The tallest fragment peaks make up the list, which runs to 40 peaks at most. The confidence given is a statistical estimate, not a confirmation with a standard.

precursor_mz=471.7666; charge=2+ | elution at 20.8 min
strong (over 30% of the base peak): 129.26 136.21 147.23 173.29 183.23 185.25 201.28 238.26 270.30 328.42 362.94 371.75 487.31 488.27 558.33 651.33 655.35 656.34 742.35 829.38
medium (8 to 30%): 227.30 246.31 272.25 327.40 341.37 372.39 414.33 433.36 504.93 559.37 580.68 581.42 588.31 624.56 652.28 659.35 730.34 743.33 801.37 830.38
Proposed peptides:
#1 LSSPAPTAAK	almost certain
Mods: none; Elemental formula: C41H71N11O14; Precursor mass error: +0.5 ppm; Intensity explained: 54%; Backbone bonds with an ion: 6 of 9; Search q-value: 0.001; Protein match: ubiquitinyl hydrolase 1 (Usp31, E9Q6Y8); Taxon: Mus musculus; Order taken from the database: P6-A9
Fragment matches: y1 147.23 | a2 173.29 | b2 201.28 | y3-NH3 272.25 | y7²⁺ 328.42 | y8²⁺ 371.75 | y5 487.31 | y5 13C 488.27 | y6 558.33 | y6 13C 559.37 | y7 655.35 | y7 13C 656.34 | y8 742.35 | y8 13C 743.33 | y9 829.38 | y9 13C 830.38

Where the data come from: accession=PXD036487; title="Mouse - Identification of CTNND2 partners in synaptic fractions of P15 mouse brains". Organism of origin: Mus musculus. Conditions of this sample: strain: Swiss; material: brain synaptic membrane fraction; time: postnatal day 15. Cleaved with trypsin. Instrument: Orbitrap Fusion, HCD. Expect fragment mass errors of up to 0.5 m/z.